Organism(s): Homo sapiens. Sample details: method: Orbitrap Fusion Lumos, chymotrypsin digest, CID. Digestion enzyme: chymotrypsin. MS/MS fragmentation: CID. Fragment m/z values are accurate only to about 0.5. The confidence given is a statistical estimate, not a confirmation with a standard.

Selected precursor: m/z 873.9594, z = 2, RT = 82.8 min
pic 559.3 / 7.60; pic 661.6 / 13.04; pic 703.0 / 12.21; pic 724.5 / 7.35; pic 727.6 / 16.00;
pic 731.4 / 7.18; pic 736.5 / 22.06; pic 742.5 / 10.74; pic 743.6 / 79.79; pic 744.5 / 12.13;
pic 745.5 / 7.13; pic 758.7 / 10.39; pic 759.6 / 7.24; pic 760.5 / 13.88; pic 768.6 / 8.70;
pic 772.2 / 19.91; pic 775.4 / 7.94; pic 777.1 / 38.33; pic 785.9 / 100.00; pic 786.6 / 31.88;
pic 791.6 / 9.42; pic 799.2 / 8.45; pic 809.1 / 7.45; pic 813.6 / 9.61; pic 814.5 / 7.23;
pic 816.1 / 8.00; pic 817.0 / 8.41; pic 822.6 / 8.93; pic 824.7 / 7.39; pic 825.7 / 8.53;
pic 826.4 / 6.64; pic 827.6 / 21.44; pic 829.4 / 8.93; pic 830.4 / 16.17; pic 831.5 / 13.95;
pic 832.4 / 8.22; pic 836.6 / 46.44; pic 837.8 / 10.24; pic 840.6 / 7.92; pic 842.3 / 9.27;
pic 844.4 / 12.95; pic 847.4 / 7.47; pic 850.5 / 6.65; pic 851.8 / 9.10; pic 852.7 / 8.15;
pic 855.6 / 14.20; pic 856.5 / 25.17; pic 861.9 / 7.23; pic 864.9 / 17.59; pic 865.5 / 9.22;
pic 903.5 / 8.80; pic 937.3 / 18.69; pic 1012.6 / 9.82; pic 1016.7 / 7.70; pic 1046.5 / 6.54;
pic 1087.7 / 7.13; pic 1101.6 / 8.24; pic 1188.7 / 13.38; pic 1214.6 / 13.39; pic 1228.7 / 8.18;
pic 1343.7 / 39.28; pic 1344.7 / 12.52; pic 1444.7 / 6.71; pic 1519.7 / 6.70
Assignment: VQDTDTALKELEKVTG - 99%
Mods: none
Chemical formula: C74H127N19O29
Precursor mass error: -0.3 ppm
Backbone bonds with an ion: 14 of 15
Source protein: Bifunctional epoxide hydrolase 2 (EPHX2, P34913)
Location: 203-218
Species: Homo sapiens
Precursor neutral mass: 1745.904 Da
Specificity: one end was not made by the enzyme
Fragment ions:
y7	775.4
y8 +K	903.5
y9 +L	1016.7
y10 +A	1087.7
y11 +T	1188.7
y13^2+ +TD	703.0
y14 +D	1519.7
y14^2+	760.5
y15^2+ +Q	824.7
b5	559.3
b7 +TA	731.4
b8 +L	844.4
b10 +KE	1101.6
b11 +L	1214.6
b12 +E	1343.7
b13^2+ +K	736.5
b14^2+ +V	785.9
b15^2+ +T	836.6
b8-H2O	826.4
b14-H2O^2+	777.1
precursor-H2O^2+	864.9
b12 isotope	1344.7